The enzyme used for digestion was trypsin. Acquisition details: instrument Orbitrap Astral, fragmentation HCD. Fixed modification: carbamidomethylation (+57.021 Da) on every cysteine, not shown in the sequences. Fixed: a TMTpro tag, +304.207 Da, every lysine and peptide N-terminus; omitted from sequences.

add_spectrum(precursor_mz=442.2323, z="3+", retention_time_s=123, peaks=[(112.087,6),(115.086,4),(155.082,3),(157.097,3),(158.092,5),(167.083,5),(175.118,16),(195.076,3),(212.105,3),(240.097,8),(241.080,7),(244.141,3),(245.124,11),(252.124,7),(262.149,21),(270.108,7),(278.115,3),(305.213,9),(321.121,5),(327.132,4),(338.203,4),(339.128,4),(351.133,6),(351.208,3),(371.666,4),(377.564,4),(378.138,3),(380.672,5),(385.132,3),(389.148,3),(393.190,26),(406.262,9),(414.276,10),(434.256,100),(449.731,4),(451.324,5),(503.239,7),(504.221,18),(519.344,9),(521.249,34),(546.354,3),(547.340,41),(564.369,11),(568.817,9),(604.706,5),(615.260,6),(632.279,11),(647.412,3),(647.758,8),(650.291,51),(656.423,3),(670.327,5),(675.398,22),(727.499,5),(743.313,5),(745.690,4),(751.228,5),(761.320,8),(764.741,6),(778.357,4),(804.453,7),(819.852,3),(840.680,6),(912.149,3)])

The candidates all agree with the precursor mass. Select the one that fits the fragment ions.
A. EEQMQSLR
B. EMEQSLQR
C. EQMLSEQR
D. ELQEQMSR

D, namely ELQEQMSR. Matching b and y ions: 2 for A, 2 for B, 2 for C and 9 for D.

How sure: 99%
Fragment assignments:
112.087  immonium R-NH3
158.092  y1-NH3+
175.118  y1+
244.141  y2-H2O+
245.124  y2-NH3+
252.124  y4-H2O++
262.149  y2+
305.213  tag ion
380.672  y6-H2O++
389.148  internal-EQM
393.190  y3+
406.262  a1+
434.256  b1+
503.239  y4-H2O+
504.221  y4-NH3+
519.344  a2+
521.249  y4+
547.340  b2+
632.279  y5-H2O+
650.291  y5+
675.398  b3+
761.320  y6-NH3+
778.357  y6+